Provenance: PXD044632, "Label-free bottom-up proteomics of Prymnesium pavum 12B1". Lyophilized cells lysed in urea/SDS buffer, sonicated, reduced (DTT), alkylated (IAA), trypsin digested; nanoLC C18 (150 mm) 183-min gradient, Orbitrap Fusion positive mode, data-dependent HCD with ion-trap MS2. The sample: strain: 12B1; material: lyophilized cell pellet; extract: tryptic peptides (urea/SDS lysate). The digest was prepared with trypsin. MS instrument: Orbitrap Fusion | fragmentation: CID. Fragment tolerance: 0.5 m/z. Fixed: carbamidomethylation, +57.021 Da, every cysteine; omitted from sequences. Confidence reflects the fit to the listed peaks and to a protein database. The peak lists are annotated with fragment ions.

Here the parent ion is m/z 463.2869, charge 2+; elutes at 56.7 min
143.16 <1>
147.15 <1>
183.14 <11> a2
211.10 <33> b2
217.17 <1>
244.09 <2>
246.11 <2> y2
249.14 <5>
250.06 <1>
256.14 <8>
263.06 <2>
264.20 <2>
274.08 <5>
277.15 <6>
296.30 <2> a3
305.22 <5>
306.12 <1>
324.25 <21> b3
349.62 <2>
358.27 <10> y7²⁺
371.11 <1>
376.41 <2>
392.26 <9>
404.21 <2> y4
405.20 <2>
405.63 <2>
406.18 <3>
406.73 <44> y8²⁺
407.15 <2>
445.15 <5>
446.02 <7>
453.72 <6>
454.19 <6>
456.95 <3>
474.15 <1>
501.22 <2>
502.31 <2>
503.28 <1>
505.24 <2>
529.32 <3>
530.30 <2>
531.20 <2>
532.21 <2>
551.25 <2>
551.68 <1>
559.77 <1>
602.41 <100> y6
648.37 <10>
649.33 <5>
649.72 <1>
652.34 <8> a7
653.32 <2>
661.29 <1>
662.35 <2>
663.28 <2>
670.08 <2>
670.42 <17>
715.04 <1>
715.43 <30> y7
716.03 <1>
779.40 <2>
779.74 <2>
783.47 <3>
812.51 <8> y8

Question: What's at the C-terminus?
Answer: K, that is, lysine.

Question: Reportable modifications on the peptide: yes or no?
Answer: Nope.

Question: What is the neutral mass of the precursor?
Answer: Neutral mass = 2 × (m/z − 1.00728) = 924.559 Da.

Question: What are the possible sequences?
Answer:
#1 LPIPTTGVK, 99%